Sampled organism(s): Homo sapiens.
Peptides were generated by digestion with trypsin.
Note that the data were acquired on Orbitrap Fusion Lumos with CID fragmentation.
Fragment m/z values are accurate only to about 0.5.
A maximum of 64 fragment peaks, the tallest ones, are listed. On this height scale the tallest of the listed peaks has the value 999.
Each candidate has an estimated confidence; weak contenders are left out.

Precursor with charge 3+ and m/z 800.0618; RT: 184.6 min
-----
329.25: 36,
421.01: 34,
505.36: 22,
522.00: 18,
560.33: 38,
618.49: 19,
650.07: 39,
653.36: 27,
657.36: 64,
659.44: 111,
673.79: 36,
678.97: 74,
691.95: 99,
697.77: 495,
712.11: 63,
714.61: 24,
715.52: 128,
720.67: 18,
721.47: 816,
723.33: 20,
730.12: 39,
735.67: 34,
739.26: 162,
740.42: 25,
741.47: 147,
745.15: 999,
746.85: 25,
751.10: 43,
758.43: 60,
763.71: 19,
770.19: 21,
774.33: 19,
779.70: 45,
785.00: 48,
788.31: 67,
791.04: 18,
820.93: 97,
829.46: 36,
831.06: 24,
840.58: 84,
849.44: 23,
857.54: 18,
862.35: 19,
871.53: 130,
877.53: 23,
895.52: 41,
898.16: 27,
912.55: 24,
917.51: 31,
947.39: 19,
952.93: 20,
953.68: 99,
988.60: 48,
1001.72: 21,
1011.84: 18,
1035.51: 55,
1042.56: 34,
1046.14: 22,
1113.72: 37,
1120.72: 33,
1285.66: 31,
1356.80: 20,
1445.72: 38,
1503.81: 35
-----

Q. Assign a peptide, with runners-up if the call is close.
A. (+229.16)-VPSIDVLC(+57.02)NEFHTPHDAAF, 99%

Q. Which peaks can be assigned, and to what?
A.
560.33: y5
657.36: y6
758.43: y7
895.52: y8
1042.56: y9
1285.66: y11
1445.72: y12
829.46: y14^2
1035.51: y18^2
741.47: b5
840.58: b6
953.68: b7
1113.72: b8
1356.80: b10
678.97: b10^2
1503.81: b11
871.53: b13^2
988.60: b15^2
659.44: b15^3
1046.14: b16^2
697.77: b16^3
721.47: b17^3
745.15: b18^3
877.53: y8-18
691.95: b16-18^3
739.26: b18-18^3

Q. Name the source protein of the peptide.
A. THO complex subunit 2 (THOC2, Q8NI27), residues 797 to 815.

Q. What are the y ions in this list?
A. y5, y6, y7, y8, y9, y11, y12, y14 and y18.